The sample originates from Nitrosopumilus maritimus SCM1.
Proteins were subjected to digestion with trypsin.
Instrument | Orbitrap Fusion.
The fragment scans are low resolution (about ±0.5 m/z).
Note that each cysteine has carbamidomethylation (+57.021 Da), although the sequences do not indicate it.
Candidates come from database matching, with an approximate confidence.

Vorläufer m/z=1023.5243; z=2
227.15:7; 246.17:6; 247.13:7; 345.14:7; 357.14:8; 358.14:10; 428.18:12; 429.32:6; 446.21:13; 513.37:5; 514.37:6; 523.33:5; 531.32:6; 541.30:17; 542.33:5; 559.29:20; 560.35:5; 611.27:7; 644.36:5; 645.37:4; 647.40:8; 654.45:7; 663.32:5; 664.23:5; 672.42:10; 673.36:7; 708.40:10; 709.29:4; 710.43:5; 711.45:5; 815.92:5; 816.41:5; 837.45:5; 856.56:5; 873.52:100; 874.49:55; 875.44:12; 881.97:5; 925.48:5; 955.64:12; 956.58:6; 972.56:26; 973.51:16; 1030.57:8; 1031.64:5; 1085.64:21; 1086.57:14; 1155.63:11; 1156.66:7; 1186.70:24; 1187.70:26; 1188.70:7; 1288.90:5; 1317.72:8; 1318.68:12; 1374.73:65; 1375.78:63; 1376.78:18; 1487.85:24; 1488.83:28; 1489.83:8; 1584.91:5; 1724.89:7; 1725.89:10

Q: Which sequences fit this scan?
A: TTGADIIGMTLVPECQLAR
ID confidence: 0.99

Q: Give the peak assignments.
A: 246.17 is y2; 428.18 is b5-H2O; 446.21 is b5; 531.32 is a6; 541.30 is b6-H2O; 559.29 is b6; 560.35 is b6 M+1; 644.36 is a7; 647.40 is y5; 654.45 is b7-H2O; 672.42 is b7; 856.56 is y7-NH3; 873.52 is y7; 874.49 is y7 M+1; 972.56 is y8; 973.51 is y8 M+1; 1085.64 is y9; 1086.57 is y9 M+1; 1155.63 is b12-H2O; 1186.70 is y10; 1317.72 is y11; 1374.73 is y12; 1375.78 is y12 M+1; 1487.85 is y13; 1488.83 is y13 M+1

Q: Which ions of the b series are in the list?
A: b5, b6 and b7.

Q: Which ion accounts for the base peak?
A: The m/z 873.52 peak is y7, meaning the last 7 residues (PECQLAR), charge 1+.

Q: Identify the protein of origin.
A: S-methyl-5'-thioadenosine phosphorylase (mtnP, A9A3N5), residues 178 to 196.